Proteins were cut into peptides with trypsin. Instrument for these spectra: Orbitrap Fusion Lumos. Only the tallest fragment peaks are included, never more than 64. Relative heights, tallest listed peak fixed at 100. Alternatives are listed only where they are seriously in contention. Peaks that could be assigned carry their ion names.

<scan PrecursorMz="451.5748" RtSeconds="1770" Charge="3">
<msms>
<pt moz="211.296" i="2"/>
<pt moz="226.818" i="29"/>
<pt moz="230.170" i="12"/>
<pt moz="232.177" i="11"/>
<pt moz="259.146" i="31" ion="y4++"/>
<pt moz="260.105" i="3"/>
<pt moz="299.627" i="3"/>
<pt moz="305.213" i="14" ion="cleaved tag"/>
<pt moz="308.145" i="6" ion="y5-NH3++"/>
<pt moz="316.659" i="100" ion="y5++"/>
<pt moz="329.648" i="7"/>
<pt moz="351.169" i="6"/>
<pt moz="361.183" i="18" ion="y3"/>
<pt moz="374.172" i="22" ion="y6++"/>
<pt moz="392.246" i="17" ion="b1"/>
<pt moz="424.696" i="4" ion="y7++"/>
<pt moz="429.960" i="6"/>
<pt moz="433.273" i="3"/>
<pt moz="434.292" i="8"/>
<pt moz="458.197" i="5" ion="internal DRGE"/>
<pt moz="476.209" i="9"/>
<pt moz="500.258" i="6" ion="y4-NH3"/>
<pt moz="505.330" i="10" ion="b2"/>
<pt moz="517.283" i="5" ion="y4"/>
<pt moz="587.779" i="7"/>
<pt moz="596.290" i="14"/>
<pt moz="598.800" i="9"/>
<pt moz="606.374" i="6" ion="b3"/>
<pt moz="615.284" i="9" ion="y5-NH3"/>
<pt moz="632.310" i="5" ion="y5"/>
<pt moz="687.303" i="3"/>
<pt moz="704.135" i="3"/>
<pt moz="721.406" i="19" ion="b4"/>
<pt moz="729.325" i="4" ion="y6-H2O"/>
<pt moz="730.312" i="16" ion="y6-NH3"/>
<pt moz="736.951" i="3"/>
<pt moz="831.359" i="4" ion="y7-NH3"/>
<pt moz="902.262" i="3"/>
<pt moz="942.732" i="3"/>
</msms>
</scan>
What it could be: {"[+304.2071]-SLTN[+0.9840]DRGER": "firm"}
Modifications: a TMTpro tag on the N-terminus and deamidation on N4 | Chemical formula: C48[13C]7H94N16[15N]2O21 | Calculated mass: 1351.7016 Da | Error: +0.7 ppm | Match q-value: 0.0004 | Protein: Translation initiation factor IF-2 (infB, Q6MMS6) | Position in protein: 689-697 | Organism: Bdellovibrio bacteriovorus | Measured neutral mass: 1351.703 Da